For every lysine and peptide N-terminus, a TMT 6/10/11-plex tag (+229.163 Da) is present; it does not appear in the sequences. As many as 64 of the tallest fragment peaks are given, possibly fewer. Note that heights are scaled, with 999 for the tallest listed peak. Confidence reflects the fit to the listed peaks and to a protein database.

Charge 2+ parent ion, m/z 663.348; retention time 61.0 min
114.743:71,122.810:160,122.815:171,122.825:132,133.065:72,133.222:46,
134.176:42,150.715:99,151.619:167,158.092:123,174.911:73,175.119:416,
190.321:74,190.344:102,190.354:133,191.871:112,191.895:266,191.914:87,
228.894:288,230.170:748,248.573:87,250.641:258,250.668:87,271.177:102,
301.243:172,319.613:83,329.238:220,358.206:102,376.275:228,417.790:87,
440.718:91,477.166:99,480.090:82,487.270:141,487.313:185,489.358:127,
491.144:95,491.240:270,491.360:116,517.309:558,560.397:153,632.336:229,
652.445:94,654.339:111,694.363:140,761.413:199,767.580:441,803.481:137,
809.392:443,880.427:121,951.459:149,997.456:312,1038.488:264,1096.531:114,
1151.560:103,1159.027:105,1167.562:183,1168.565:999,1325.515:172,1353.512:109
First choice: VYSDDAASIR
P(correct): 0.99
Elemental formula: C54[13C]4H93N14[15N]O20; Monoisotopic mass: 1324.6826 Da; Backbone bonds with an ion: 7 of 9; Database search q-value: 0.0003; Residues the ladder does not order: Y2-D4
Annotated peaks:
114.743:71 unassigned,122.810:160 unassigned,122.815:171 unassigned,122.825:132 unassigned,133.065:72 unassigned,133.222:46 unassigned,
134.176:42 unassigned,150.715:99 unassigned,151.619:167 unassigned,158.092:123 y1-NH3,174.911:73 unassigned,175.119:416 y1,
190.321:74 unassigned,190.344:102 unassigned,190.354:133 unassigned,191.871:112 unassigned,191.895:266 unassigned,191.914:87 unassigned,
228.894:288 unassigned,230.170:748 cleaved tag,248.573:87 unassigned,250.641:258 y5-NH3²⁺,250.668:87 unassigned,271.177:102 y2-NH3,
301.243:172 a1,319.613:83 unassigned,329.238:220 b1,358.206:102 y3-NH3,376.275:228 unassigned,417.790:87 unassigned,
440.718:91 unassigned,477.166:99 unassigned,480.090:82 unassigned,487.270:141 unassigned,487.313:185 unassigned,489.358:127 unassigned,
491.144:95 unassigned,491.240:270 unassigned,491.360:116 unassigned,517.309:558 y5,560.397:153 unassigned,632.336:229 y6,
652.445:94 unassigned,654.339:111 prec-H2O²⁺,694.363:140 b4,761.413:199 unassigned,767.580:441 unassigned,803.481:137 unassigned,
809.392:443 b5,880.427:121 b6,951.459:149 b7,997.456:312 y9,1038.488:264 b8,1096.531:114 unassigned,
1151.560:103 b9,1159.027:105 unassigned,1167.562:183 unassigned,1168.565:999 unassigned,1325.515:172 unassigned,1353.512:109 unassigned

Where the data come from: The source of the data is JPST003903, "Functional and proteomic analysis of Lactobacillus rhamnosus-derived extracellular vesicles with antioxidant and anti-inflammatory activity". Material from Lacticaseibacillus rhamnosus was analysed. Vesicles lysed in 8 M urea, reduced with DTT, alkylated with iodoacetamide, trypsin digested, C18 desalted, TMT 6-plex labelled and pooled; nano-LC on PepMap C18 50 cm, 180 min gradient, Orbitrap Exploris 480. The enzyme used for digestion was trypsin. The fragmentation method was HCD.